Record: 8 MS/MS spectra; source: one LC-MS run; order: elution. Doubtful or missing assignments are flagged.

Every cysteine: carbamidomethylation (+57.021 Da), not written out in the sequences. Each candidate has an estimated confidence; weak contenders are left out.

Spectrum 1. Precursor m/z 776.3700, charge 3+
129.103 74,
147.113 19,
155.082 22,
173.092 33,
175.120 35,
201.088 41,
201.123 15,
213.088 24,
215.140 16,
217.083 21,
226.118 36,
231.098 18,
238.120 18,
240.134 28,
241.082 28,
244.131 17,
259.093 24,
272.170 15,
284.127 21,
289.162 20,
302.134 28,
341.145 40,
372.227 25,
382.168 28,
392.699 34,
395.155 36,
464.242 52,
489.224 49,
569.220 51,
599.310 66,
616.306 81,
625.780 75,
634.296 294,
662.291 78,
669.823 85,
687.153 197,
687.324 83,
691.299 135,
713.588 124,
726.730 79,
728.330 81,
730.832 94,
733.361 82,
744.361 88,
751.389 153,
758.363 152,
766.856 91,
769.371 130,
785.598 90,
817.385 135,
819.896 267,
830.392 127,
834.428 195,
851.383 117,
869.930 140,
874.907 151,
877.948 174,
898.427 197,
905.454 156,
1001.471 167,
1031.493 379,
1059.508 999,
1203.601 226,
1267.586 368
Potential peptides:
#1 RKTDDAATAEPSNAM(ox)SSLTSTR isolated at M+1, high
Modified residues: oxidation on M15
Chemical formula: C91H156N30O39S
Monoisotopic mass: 2325.0867 Da
Bonds covered: 6 of 21
Neutral mass: 2326.088 Da (M+1 peak)
Assignments: 175.120 [y1 +R], 464.242 [y4 +TST], 751.389 [y7 +SSL], 898.427 [y8 +M(ox)], 1267.586 [y12], 634.296 [y12^2], 616.306 [b5], 1059.508 [b10], 834.428 [y8-CH4SO], 625.780 [y12-NH3^2], 302.134 [int TAE]

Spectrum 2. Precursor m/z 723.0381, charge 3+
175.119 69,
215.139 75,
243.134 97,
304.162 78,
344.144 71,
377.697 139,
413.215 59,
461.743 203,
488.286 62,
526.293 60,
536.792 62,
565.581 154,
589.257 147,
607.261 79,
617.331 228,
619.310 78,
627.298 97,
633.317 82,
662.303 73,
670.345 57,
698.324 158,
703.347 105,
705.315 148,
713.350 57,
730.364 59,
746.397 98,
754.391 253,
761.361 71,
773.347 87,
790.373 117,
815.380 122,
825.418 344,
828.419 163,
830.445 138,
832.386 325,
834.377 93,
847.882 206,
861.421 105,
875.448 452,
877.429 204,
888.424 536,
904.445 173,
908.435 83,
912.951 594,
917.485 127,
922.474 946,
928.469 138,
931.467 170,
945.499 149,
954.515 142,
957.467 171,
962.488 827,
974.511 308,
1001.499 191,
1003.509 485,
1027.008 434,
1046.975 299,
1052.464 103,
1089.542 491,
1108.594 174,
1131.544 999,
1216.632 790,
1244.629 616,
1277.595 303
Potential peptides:
#1 LEVAGDRFDAGLPAHEEALR isolated at M+1, very high
Modified residues: none
Chemical formula: C94H148N28O31
Monoisotopic mass: 2165.0865 Da
Bonds covered: 13 of 19
Neutral mass: 2166.092 Da (M+1 peak)
Assignments: 175.119 [y1 +R], 488.286 [y4 +EAL], 617.331 [y5 +E], 754.391 [y6 +H], 377.697 [y6^2], 825.418 [y7 +A], 413.215 [y7^2], 922.474 [y8 +P], 461.743 [y8^2], 713.350 [y13^2], 877.429 [y16^2 +GDR], 912.951 [y17^2 +A], 962.488 [y18^2 +V], 1027.008 [y19^2 +E], 243.134 [b2 +LE], 1131.544 [b11], 1244.629 [b12 +L], 904.445 [b17^2], 215.139 [a2], 1216.632 [a12]

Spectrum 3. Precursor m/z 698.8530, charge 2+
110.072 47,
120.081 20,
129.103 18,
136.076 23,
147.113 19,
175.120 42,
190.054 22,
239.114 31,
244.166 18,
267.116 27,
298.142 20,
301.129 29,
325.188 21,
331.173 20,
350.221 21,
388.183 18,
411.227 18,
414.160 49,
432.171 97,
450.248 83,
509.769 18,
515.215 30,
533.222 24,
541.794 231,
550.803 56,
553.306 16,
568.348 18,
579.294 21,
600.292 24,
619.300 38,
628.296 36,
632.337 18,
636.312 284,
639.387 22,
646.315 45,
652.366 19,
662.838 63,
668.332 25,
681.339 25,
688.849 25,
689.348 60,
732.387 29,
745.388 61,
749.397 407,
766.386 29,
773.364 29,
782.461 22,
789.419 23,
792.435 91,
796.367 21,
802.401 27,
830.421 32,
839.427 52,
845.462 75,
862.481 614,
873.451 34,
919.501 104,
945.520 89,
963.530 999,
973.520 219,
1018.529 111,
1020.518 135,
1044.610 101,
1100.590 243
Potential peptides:
#1 MYHTLLGEAGFR isolated at M+2, very high
Modified residues: none
Chemical formula: C63H95N17O17S
Monoisotopic mass: 1393.6813 Da
Bonds covered: 9 of 11
Neutral mass: 1395.691 Da (M+2 peak)
Assignments: 175.120 [y1 +R], 450.248 [y4 +AGF], 579.294 [y5 +E], 636.312 [y6 +G], 749.397 [y7 +L], 862.481 [y8 +L], 963.530 [y9 +T], 1100.590 [y10 +H], 550.803 [y10^2], 632.337 [y11^2 +Y], 432.171 [b3 +MYH], 533.222 [b4 +T], 845.462 [y8-NH3], 945.520 [y9-H2O], 541.794 [y10-H2O^2], 414.160 [b3-H2O], 515.215 [b4-H2O], 628.296 [b5-H2O], 267.116 [a2], 688.849 [precursor-H2O^2], 239.114 [int HT], 301.129 [int YH], 110.072 [imm(H)], 120.081 [imm(F)], 136.076 [imm(Y)], 689.348 [precursor-H2O^2 M+1]

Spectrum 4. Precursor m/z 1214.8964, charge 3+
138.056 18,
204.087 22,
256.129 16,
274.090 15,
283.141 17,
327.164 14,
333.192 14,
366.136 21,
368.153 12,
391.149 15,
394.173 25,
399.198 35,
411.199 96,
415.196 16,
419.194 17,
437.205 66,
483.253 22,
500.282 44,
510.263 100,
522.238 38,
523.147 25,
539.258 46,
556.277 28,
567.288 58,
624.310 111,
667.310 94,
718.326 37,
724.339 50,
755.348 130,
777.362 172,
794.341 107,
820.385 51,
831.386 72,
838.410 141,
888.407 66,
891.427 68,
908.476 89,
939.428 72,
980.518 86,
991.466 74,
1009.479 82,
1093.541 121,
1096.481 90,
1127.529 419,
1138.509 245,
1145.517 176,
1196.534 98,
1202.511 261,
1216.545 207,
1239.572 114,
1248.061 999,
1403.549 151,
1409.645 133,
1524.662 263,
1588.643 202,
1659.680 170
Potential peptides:
#1 GLGSGGVSTGDSGLPGQQQQGLAGGAAEGGWM(ox)MGPAHDK isolated at M+3, low
#2 GLGSGGVSTGDSGLPGQQQQGLAGGAAEGGW(ox)MMGPAHDK isolated at M+3, very low
Neutral mass: 3641.667 Da (M+3 peak)
Assignments, taking the likeliest candidate: 399.198 [y3 +HDK], 567.288 [y5 +PA], 624.310 [y6 +G], 755.348 [y7 +M], 1202.511 [y11], 794.341 [y16^2], 1248.061 [y25^2], 888.407 [b11], 1138.509 [y11-CH4SO], 411.199 [b6-H2O], 510.263 [b7-H2O], 1127.529 [b14-H2O], 283.141 [int PGQ], 539.258 [int PGQQQ]

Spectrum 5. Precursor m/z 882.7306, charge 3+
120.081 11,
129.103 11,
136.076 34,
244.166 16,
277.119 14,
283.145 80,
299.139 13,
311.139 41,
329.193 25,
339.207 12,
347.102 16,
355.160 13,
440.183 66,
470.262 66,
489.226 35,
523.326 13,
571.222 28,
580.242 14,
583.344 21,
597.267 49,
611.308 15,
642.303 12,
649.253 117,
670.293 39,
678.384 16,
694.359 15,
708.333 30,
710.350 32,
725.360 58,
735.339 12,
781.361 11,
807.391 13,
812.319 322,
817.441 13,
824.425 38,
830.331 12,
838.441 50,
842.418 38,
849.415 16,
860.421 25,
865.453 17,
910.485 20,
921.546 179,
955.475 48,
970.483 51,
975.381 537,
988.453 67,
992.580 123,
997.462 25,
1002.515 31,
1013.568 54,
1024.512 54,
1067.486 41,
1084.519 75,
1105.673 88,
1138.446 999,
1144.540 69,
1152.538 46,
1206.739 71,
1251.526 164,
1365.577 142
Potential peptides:
#1 YFEMVKPEQQNIYYYCCPGR isolated at M+1, very high
Modified residues: only the fixed ones
Chemical formula: C119H169N29O34S3
Monoisotopic mass: 2644.1549 Da
Bonds covered: 13 of 19
Neutral mass: 2645.170 Da (M+1 peak)
Assignments: 329.193 [y3 +PGR], 489.226 [y4 +C], 649.253 [y5 +C], 812.319 [y6 +Y], 975.381 [y7 +Y], 1138.446 [y8 +Y], 1251.526 [y9 +I], 1365.577 [y10 +N], 988.453 [y15^2], 311.139 [b2 +YF], 440.183 [b3 +E], 571.222 [b4 +M], 670.293 [b5 +V], 1152.538 [b9], 781.361 [b6-NH3], 283.145 [a2], 277.119 [int FE], 355.160 [int PEQ], 597.267 [int PEQQN], 710.350 [int PEQQNI], 120.081 [imm(F)], 136.076 [imm(Y)]

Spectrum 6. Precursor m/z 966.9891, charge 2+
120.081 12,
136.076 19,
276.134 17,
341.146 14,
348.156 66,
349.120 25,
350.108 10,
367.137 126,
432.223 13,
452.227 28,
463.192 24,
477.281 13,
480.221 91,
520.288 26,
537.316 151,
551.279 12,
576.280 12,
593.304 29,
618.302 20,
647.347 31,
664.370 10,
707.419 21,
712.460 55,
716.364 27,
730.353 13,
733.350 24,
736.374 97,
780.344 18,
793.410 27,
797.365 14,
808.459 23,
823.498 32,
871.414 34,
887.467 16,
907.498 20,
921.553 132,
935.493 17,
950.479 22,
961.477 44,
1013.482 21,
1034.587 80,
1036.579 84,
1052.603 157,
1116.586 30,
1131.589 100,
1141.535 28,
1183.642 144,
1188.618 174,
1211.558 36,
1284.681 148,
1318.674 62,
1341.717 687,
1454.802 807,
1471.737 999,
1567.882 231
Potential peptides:
#1 SPYLPGEGPFGLVVCPSR isolated at M+1, moderate
Neutral mass: 1931.964 Da (M+1 peak)
Assignments: 618.302 [y5], 887.467 [y8 +GLV], 1131.589 [y10 +PF], 1188.618 [y11 +G], 1471.737 [y14 +PGE], 736.374 [y14^2], 348.156 [b3 +SPY], 341.146 [int PGEG], 120.081 [imm(F)], 136.076 [imm(Y)]

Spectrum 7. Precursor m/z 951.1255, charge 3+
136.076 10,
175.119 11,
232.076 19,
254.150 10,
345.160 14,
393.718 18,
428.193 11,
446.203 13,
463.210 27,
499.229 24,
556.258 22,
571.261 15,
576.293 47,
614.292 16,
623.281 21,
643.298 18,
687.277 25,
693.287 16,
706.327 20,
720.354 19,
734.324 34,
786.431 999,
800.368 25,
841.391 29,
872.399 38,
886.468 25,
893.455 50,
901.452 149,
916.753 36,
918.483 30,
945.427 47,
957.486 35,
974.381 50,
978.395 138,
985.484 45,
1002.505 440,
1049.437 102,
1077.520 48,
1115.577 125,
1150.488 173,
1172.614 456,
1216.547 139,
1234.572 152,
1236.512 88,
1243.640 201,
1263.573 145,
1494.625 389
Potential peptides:
#1 ACLTAGYAHAAEYDIAGITDPLLQCR isolated at M+1, very high
Modified residues: only the fixed ones
Chemical formula: C123H192N34O40S2
Monoisotopic mass: 2849.3476 Da
Bonds covered: 15 of 25
Neutral mass: 2850.355 Da (M+1 peak)
Assignments: 175.119 [y1 +R], 463.210 [y3 +QC], 576.293 [y4 +L], 786.431 [y6 +PL], 393.718 [y6^2], 901.452 [y7 +D], 1002.505 [y8 +T], 1115.577 [y9 +I], 1172.614 [y10 +G], 1243.640 [y11 +A], 232.076 [b2 +AC], 345.160 [b3 +L], 446.203 [b4 +T], 945.427 [b9], 1216.547 [b12 +AAE], 1494.625 [b14 +YD], 985.484 [y8-NH3], 428.193 [b4-H2O], 499.229 [b5-H2O], 556.258 [b6-H2O], 136.076 [imm(Y)]

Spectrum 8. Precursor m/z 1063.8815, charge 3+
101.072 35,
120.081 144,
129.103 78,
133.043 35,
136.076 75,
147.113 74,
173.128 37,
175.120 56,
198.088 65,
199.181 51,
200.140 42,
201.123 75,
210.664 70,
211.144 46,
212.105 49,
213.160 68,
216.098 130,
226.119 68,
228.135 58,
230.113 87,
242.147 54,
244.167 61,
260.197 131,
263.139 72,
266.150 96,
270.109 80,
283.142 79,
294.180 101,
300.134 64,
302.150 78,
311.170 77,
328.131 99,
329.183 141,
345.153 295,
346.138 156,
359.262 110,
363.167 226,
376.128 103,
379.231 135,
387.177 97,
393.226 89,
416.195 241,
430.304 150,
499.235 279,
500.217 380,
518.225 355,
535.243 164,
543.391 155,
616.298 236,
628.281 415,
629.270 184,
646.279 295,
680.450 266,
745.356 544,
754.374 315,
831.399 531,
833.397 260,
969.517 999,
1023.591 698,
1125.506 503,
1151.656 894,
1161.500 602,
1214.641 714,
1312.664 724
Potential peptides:
#1 QSFATQVLSQCPGDFEQLKEDVHLAVLK isolated at M+2, high
Modified residues: only the fixed ones
Chemical formula: C141H223N37O45S
Monoisotopic mass: 3186.6019 Da
Bonds covered: 12 of 27
Neutral mass: 3188.623 Da (M+2 peak)
Assignments: 147.113 [y1 +K], 260.197 [y2 +L], 359.262 [y3 +V], 430.304 [y4 +A], 543.391 [y5 +L], 680.450 [y6 +H], 1023.591 [y9 +EDV], 1151.656 [y10 +K], 969.517 [y17^2], 216.098 [b2 +QS], 363.167 [b3 +F], 535.243 [b5 +AT], 129.103 [y1-H2O], 198.088 [b2-H2O], 345.153 [b3-H2O], 346.138 [b3-NH3], 416.195 [b4-H2O], 518.225 [b5-NH3], 646.279 [b6-NH3], 745.356 [b7-NH3], 101.072 [a1], 173.128 [int LS-CO], 200.140 [int QV-CO], 201.123 [int LS], 212.105 [int TQ-H2O], 213.160 [int VL], 228.135 [int QV], 230.113 [int TQ], 270.109 [int PGD], 311.170 [int TQV-H2O], 329.183 [int TQV], 376.128 [int SQC], 120.081 [imm(F)], 133.043 [imm(C(cam))]

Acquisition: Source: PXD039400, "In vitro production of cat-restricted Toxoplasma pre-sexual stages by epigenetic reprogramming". The study covers Homo sapiens and Toxoplasma gondii RH. Sample details: strain: RH AP2XII-1 mAID / AP2XI-2 mAID; material: infected human foreskin fibroblast cells; genotype: AP2XII-1 and AP2XI-2 conditional double knockdown (auxin-inducible degron); treatment: indole-3-acetic acid (AP2 depletion); time: 48 h; medium: DMEM with 10% fetal bovine serum. The sample was digested using trypsin. MS used: Q Exactive HF.